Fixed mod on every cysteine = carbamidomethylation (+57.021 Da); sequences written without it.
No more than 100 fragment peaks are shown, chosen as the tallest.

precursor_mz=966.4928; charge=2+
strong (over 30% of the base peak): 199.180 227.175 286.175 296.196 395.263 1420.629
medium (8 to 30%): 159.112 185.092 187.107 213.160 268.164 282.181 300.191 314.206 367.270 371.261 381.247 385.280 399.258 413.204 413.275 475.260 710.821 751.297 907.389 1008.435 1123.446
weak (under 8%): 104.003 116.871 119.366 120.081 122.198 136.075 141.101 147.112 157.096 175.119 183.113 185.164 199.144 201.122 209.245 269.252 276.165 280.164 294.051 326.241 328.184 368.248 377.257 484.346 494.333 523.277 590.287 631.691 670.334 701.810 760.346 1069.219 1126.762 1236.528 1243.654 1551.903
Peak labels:
- 175.119: y1 +R
- 276.165: y2 +T
- 751.297: y6
- 907.389: y8 +GV
- 1008.435: y9 +T
- 1123.446: y10 +D
- 1236.528: y11 +L
- 1420.629: y13 +PS
- 710.821: y13++
- 760.346: y14++ +V
- 227.175: b2 +LI
- 314.206: b3 +S
- 413.275: b4 +V
- 701.810: y13-H2O++
- 296.196: b3-H2O
- 395.263: b4-H2O
- 494.333: b5-H2O
- 199.180: a2
- 385.280: a4
- 157.096: int GV
- 159.112: int SV-CO
- 183.113: int IS-H2O
- 185.092: int PS
- 187.107: int SV
- 199.144: int VV
- 201.122: int IS
- 268.164: int SVV-H2O
- 282.181: int ISV-H2O
- 286.175: int SVV
- 300.191: int ISV
- 399.258: int ISVV
- 413.204: int PSLD
Rank 1: LISVVPSLDTGVCDAQ(+0.98)TR (0.35)
Precursor neutral mass: 1930.971 Da

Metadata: Proteins were proteolysed with trypsin. Recorded on Q Exactive. Multiply charged fragments may be listed at their singly charged m/z, since the data were charge-deconvoluted.